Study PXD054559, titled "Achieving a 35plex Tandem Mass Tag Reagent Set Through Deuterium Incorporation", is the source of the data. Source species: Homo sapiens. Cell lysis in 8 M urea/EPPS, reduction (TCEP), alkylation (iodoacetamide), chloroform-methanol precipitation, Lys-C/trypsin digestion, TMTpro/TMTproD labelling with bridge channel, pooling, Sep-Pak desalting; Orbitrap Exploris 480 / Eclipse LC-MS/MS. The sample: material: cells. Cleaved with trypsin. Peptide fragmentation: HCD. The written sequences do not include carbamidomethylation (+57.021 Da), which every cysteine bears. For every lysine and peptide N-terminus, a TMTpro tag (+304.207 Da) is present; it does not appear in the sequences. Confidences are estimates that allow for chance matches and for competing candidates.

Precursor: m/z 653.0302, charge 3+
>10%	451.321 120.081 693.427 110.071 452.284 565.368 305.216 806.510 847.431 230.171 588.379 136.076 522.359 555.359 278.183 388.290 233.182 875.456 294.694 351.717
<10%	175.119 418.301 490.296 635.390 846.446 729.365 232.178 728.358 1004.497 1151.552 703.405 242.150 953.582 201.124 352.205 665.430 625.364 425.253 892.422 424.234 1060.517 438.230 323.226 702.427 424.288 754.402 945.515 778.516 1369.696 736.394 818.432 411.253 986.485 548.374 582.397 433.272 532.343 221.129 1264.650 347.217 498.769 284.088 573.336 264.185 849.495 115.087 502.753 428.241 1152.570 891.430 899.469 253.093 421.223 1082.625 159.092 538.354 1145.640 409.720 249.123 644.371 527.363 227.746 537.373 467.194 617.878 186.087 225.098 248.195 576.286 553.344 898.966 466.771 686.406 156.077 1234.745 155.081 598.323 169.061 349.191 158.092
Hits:
1. FLQLFEGDDHK | near certain, 99%
Theoretical neutral mass: 1956.0602 Da
Backbone bonds with an ion: 10 of 10
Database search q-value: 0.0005
Protein match: Adenylosuccinate lyase (ADSL, P30566)
Protein positions: 208-218
Measured neutral mass: 1956.069 Da
Peak annotations:
  451.321 y1
  120.081 immonium F
  693.427 b3
  110.071 immonium H
  452.284 b1
  565.368 b2
  305.216 cleaved tag
  806.510 b4
  588.379 y2
  875.456 y5
  294.694 y2(2+)
  1004.497 y6
  703.405 y3
  242.150 internal-LQ
  953.582 b5
  352.205 y3(2+)
  665.430 a3
  438.230 y5(2+)
  424.288 a1
  778.516 a4
  1369.696 b9
  818.432 y4
  986.485 y6-H2O
  1264.650 y8
  502.753 y6(2+)
  253.093 internal-DH
  1082.625 b6
  409.720 y4(2+)
  537.373 a2
  225.098 internal-DH-CO
  576.286 y7(2+)